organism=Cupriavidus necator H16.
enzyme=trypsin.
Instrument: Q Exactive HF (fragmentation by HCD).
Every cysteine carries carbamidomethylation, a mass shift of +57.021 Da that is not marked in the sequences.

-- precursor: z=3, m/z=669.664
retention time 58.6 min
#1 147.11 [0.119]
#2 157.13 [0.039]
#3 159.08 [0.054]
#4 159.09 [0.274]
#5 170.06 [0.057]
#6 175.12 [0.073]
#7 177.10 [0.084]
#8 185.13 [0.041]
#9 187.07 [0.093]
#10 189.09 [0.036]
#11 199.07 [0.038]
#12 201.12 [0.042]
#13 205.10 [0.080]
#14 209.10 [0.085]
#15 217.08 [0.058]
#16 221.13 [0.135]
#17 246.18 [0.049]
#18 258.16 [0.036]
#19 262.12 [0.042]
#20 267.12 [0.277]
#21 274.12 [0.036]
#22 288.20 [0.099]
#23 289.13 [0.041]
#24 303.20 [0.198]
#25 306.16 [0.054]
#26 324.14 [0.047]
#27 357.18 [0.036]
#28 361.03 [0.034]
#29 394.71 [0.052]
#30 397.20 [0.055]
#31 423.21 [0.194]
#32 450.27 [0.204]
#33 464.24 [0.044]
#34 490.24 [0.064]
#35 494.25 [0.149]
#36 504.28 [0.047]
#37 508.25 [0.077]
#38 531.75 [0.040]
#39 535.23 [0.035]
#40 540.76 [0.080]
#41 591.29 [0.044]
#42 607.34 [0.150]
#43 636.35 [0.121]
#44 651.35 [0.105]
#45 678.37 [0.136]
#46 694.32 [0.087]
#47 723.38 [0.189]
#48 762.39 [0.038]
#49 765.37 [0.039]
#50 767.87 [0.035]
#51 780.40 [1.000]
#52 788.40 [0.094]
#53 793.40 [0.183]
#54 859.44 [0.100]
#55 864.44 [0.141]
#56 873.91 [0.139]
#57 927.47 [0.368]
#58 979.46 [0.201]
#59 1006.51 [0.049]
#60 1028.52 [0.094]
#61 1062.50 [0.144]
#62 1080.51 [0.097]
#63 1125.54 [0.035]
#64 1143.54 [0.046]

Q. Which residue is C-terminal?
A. It is lysine (K).

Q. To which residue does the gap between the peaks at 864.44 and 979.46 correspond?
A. With a residue mass of 115.03, aspartate (D) matches the gap of 115.02.

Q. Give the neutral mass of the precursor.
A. Result 2005.970 Da; calc: (m/z − 1.00728) × 3.

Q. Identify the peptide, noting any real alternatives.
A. VWHALADADTFGSWFGVK (prob. 0.99)

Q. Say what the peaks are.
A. y(1)+ (147.11), internal-AL-CO (157.13), internal-AD-CO (159.08), imm. W (159.09), internal-FG-CO (177.10), internal-AL (185.13), internal-AD (187.07), internal-DT-CO (189.09), internal-DT-H2O (199.07), internal-FG (205.10), internal-HA (209.10), internal-DT (217.08), y(2)+ (246.18), a(2)+ (258.16), internal-SW (274.12), y(3)+ (303.20), internal-WH (324.14), b(7)++ (397.20), b(3)+ (423.21), y(4)+ (450.27), y(8)++ (464.24), b(9)++ (490.24), b(4)+ (494.25), b(10)-H2O++ (531.75), b(10)++ (540.76), b(5)+ (607.34), y(5)+ (636.35), b(6)+ (678.37), y(6)+ (723.38), y(7)-H2O+ (762.39), y(7)+ (780.40), b(7)+ (793.40), b(8)+ (864.44), y(8)+ (927.47), b(9)+ (979.46), y(9)+ (1028.52), b(10)-H2O+ (1062.50), b(10)+ (1080.51), y(10)-H2O+ (1125.54), y(10)+ (1143.54)

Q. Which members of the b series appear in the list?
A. b3, b4, b5, b6, b7, b8, b9 and b10.

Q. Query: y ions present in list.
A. y1, y2, y3, y4, y5, y6, y7, y8, y9 and y10.

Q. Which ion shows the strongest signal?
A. At m/z 780.40: y(7)+, corresponding to the last 7 residues (GSWFGVK), charge 1+.

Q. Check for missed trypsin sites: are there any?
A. No.